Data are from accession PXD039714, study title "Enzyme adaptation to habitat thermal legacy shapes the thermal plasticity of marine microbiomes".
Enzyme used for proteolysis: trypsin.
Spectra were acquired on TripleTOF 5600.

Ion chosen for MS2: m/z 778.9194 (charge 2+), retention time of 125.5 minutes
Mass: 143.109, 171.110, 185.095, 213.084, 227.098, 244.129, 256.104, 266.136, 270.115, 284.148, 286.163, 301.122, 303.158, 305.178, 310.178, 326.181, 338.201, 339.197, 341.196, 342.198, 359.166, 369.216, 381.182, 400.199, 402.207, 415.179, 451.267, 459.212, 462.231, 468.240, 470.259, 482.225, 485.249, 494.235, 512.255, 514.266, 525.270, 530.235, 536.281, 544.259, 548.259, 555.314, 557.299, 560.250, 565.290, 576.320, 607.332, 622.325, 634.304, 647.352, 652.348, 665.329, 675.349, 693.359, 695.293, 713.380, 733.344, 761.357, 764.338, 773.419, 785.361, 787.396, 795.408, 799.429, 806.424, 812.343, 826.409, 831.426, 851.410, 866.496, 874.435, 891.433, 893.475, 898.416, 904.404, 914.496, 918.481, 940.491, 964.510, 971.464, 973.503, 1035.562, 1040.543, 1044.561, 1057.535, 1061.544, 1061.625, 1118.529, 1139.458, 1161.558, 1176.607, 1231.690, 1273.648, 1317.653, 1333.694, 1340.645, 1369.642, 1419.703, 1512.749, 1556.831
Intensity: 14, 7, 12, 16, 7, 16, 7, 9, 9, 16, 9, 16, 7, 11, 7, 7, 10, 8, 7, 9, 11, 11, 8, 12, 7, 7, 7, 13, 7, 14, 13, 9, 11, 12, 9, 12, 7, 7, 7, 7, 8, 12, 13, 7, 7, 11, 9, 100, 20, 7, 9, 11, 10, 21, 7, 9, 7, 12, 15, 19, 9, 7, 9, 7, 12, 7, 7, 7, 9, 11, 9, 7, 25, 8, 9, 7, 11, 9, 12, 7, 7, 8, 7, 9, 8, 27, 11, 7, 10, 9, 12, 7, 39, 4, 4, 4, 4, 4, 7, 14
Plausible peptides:
1. AVLPDPASLAPGYTGK - 99%
Mods: none
Theoretical neutral mass: 1555.8246 Da
Explained intensity: 28%
Backbone bonds with an ion: 11 of 15
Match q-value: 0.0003
Order not shown by the fragments: A1-V2, S8-L9, T14-K16
Peak assignments:
| m/z | ion |
|---|---|
| 171.110 | b2 |
| 305.178 | y3 |
| 369.216 | internal-PASL |
| 468.240 | y4 |
| 525.270 | y5 |
| 622.325 | y6 |
| 675.349 | y7-H2O |
| 693.359 | y7 |
| 893.475 | y9 |
| 964.510 | y10 |
| 1061.544 | y11 |
| 1176.607 | y12 |
| 1273.648 | y13 |
| 1556.831 | precursor |